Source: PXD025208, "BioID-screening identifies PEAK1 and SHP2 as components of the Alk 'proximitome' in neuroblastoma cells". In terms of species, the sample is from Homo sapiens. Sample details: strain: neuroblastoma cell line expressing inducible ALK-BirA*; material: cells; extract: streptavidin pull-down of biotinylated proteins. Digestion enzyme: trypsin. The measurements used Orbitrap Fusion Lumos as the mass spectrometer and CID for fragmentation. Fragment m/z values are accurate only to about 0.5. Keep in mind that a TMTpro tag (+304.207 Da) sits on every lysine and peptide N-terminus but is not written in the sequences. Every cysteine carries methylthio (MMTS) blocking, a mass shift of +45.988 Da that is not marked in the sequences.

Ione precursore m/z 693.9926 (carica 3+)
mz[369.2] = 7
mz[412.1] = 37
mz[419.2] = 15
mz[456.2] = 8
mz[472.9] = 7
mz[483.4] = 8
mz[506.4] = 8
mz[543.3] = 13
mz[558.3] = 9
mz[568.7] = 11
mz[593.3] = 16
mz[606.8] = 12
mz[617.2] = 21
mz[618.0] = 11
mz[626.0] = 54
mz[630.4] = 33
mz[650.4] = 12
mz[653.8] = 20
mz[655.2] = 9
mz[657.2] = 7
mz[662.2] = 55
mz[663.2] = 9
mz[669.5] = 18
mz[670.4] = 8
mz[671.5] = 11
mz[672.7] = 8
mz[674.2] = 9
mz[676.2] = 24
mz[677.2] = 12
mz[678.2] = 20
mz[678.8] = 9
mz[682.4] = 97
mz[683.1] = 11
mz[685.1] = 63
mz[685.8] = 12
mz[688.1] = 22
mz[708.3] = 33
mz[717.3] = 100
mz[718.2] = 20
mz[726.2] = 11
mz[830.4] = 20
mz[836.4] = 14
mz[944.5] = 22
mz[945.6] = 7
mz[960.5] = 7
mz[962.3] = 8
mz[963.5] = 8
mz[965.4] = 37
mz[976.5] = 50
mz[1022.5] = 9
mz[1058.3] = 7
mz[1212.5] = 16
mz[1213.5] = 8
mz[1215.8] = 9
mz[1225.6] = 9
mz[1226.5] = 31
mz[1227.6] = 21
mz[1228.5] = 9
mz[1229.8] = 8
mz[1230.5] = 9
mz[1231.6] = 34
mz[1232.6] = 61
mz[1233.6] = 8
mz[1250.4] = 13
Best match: NSSDQEGNNISSSSGHR (almost certain, 99%)
Mods: only the fixed ones
Precursor error: +1.0 ppm
Matched intensity: 50%
Species: Homo sapiens
Measured neutral mass: 2078.956 Da
Residues the ladder does not order: G15-R17
Interpreted peaks: {"369.2": "y3", "456.2": "y4", "543.3": "y5", "630.4": "y6", "717.3": "y7", "830.4": "y8", "472.9": "y9++", "1058.3": "y10", "558.3": "y11++", "419.2": "b1", "506.4": "b2", "593.3": "b3", "708.3": "b4", "836.4": "b5", "965.4": "b6", "483.4": "b6++", "1022.5": "b7", "568.7": "b8++", "1250.4": "b9", "626.0": "b9++", "682.4": "b10++", "1232.6": "b9-H2O", "944.5": "y9 or b16-H2O++", "688.1": "parent-H2O+++", "718.2": "y7 isotope"}